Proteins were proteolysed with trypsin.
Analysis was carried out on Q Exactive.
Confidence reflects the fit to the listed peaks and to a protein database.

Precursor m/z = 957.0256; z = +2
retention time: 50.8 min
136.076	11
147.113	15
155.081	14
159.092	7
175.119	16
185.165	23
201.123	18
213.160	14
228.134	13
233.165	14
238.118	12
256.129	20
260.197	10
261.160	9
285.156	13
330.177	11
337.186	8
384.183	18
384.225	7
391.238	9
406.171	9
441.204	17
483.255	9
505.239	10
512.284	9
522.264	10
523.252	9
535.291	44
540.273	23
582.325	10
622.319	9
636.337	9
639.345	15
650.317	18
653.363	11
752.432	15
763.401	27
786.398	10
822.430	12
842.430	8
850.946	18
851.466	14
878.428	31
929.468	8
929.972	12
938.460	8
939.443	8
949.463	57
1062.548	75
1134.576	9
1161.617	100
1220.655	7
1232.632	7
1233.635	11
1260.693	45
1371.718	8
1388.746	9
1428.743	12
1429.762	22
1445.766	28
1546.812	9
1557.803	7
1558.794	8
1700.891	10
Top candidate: LVGPTGQVVLADIN(deam)GSMLK
ID confidence: very high
Modified residues: deamidation on N14
Molecular formula: C84H145N21O27S
Calculated mass: 1912.0339 Da
Explained intensity: 67%
Backbone bonds with an ion: 16 of 18
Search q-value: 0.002
Measured neutral mass: 1912.037 Da
Stretches of unproven order: L1-V2, G15-S16
Identified fragments: 147.11 = y(1)+ +K | 260.20 = y(2)+ +L | 391.24 = y(3)+ +M | 535.29 = y(5)+ +GS | 650.32 = y(6)+ +N(deam) | 763.40 = y(7)+ +I | 878.43 = y(8)+ +D | 949.46 = y(9)+ +A | 1062.55 = y(10)+ +L | 1161.62 = y(11)+ +V | 1260.69 = y(12)+ +V | 1388.75 = y(13)+ +Q | 1445.77 = y(14)+ +G | 1546.81 = y(15)+ +T | 822.43 = y(16)++ +P | 1700.89 = y(17)+ +G | 850.95 = y(17)++ | 213.16 = b(2)+ +LV | 653.36 = b(7)+ | 752.43 = b(8)+ +V | 1371.72 = y(13)-NH3+ | 1428.74 = y(14)-NH3+ | 842.43 = y(17)-NH3++ | 636.34 = b(7)-NH3+ | 185.17 = a(2)+ | 155.08 = int. GP | 228.13 = int. QV | 238.12 = int. GPT-H2O | 256.13 = int. GPT | 285.16 = int. GQV | 384.23 = int. GQVV | 483.26 = int. PTGQV | 582.33 = int. PTGQVV